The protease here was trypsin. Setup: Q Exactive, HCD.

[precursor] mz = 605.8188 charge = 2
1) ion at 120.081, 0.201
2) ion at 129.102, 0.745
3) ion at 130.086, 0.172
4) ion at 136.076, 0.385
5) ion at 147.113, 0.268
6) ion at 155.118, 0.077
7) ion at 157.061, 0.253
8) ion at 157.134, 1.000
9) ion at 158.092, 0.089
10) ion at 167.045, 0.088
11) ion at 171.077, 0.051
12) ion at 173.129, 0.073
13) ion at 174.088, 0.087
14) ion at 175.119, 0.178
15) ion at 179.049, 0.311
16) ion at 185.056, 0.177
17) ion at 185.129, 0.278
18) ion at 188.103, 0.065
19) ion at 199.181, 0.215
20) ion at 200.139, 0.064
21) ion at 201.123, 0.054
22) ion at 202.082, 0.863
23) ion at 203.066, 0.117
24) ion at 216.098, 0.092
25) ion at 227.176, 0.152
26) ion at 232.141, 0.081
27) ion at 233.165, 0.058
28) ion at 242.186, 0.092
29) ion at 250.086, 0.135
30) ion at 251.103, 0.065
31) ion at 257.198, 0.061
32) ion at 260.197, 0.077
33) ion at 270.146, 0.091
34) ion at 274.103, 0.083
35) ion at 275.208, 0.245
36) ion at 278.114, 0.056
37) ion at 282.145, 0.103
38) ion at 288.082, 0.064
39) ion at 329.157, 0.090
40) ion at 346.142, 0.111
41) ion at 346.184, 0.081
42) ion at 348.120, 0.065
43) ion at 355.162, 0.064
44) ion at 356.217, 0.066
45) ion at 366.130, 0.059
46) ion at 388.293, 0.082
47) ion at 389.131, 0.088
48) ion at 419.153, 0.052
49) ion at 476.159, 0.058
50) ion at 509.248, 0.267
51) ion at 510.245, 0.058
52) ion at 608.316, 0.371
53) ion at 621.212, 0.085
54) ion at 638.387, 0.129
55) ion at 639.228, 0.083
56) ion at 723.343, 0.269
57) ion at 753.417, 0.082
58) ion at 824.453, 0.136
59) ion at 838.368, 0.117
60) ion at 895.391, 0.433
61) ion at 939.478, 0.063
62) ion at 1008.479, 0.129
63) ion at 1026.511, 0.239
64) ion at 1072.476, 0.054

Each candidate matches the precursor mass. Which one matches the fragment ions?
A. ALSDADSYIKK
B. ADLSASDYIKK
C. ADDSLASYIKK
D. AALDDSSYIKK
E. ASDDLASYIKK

Which one? A, ALSDADSYIKK. Ion types: b and y; matched: 9 for A, 5 for B, 5 for C, 4 for D and 6 for E.

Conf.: near certain, 99%
Peak identities: a2 (157.134) | y1-H2O (129.102) | imm(Y) (136.076) | b2 (185.129) | y1 (147.113) | y2 (275.208) | y9 (1026.511) | y1-NH3 (130.086) | y7 (824.453) | y5 (638.387) | internal SDAD (389.131) | internal SDA (274.103) | y3 (388.293) | y6 (753.417) | internal DSY-H2O (348.120) | y8 (939.478) | y2-H2O (257.198) | internal DSY (366.130)